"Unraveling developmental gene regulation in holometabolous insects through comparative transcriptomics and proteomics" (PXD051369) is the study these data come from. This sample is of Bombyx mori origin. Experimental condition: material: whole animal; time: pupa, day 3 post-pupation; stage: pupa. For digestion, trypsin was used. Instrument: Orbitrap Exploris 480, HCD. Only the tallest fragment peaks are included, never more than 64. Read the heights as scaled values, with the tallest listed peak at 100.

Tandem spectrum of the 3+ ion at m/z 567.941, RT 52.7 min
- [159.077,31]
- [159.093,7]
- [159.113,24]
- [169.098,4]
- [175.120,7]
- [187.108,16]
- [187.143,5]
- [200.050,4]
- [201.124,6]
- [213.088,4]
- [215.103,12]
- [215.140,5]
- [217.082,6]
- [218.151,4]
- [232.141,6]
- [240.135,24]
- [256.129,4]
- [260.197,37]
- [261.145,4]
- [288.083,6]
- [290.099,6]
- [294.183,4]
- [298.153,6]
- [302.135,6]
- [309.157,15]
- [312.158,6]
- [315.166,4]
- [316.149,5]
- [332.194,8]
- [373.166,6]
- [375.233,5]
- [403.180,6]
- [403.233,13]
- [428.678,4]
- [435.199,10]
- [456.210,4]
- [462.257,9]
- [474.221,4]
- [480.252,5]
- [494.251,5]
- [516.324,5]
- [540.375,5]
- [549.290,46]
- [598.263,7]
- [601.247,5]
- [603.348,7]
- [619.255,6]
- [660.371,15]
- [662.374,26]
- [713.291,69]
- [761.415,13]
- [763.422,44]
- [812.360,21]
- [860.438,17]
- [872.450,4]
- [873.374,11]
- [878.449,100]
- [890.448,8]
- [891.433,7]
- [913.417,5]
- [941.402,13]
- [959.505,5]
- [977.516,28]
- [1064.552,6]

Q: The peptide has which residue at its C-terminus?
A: K (lysine).

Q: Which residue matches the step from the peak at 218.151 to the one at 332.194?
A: Spacing 114.043 -> asparagine (N), residue mass 114.043.

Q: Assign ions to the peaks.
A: 201.124 (y2-NH3), 218.151 (y2), 315.166 (y3-NH3), 332.194 (y3), 403.233 (y4), 435.199 (b3), 598.263 (b4), 603.348 (y6), 660.371 (y7), 713.291 (b5), 761.415 (y8), 812.360 (b6), 872.450 (y9-H2O), 941.402 (b7)

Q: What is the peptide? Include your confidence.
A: RYDYDVETGSIANAK [0.99]